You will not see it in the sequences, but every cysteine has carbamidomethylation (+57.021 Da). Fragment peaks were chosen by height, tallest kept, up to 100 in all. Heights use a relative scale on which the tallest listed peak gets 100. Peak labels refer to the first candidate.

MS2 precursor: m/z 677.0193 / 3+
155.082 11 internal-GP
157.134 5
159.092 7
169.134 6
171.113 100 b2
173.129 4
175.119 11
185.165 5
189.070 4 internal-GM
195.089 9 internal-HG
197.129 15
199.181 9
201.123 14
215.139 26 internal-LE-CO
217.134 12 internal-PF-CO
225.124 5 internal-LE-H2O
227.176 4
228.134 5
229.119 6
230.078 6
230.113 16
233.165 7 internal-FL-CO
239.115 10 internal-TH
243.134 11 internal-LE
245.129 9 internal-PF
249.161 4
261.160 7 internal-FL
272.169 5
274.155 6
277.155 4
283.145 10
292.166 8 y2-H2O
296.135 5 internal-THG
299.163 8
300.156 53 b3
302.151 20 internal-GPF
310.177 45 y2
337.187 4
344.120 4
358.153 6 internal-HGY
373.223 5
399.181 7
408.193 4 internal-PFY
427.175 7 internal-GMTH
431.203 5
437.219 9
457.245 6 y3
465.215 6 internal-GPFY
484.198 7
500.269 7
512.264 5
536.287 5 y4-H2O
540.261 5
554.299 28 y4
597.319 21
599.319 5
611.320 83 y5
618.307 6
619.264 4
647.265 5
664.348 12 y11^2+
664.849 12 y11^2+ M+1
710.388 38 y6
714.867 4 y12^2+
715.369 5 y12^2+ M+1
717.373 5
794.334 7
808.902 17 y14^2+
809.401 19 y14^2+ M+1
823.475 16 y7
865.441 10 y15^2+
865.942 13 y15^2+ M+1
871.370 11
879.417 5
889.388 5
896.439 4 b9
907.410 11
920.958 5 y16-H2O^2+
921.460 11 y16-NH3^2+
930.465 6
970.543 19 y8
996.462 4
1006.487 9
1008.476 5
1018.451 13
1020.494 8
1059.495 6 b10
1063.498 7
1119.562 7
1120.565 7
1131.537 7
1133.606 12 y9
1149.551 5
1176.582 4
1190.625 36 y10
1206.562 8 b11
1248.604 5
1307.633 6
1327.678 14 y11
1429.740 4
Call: GLEIGMTHGYFLVGPFYK
Match probability: 99%
Mods: none
Monoisotopic mass: 2028.0179 Da
Mass error: +8.9 ppm
Share of listed intensity explained: 66%
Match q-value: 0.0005
Order not fixed by the main ion series: G1-L2, G5-M6, Y17-K18

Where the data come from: Peptides were generated by digestion with trypsin. These spectra were measured on Q Exactive.